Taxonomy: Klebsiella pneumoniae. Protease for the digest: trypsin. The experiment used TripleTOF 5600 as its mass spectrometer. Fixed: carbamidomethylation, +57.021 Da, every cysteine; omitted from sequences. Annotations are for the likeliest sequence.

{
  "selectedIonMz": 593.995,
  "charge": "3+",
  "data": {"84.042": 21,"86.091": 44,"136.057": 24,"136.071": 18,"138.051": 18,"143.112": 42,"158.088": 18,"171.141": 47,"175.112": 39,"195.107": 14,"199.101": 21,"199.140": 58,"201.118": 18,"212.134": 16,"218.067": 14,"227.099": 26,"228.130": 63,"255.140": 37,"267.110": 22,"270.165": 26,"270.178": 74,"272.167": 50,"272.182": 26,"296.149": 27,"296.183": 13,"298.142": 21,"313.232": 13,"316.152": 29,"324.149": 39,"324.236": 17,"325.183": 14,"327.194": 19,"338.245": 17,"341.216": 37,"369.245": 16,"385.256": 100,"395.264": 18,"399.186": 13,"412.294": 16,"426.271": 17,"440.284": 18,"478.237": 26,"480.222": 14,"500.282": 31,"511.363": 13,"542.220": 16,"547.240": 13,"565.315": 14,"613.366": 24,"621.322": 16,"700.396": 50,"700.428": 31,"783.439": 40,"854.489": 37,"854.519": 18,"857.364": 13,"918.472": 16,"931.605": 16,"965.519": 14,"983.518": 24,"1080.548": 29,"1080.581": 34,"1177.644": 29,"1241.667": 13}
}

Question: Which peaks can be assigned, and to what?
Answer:
272.167 y2
385.256 y3
500.282 y4
613.366 y5
700.396 y6
918.472 y8
621.322 y11²⁺
270.178 b3
369.245 b4
426.271 b5
1080.581 b11
255.140 y2-NH3
783.439 y7-CH4SO
983.518 y9-CH4SO
298.142 internal-PEA
316.152 internal-SLD
341.216 internal-AVGL

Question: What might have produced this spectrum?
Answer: {"VVAVGLPPEAM(+15.99)SLDIPR": "99%"}

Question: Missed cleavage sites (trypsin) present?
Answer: Zero.

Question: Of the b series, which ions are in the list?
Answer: b3, b4, b5 and b11.

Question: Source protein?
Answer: ABC-type dipeptide transport system (adhP_2, A0A377XD53), residues 174 to 190; number of other genes with the same peptide: 1.

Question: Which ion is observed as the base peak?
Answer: m/z 385.256 is labelled y3, which refers to the last 3 residues (IPR), charge 1+.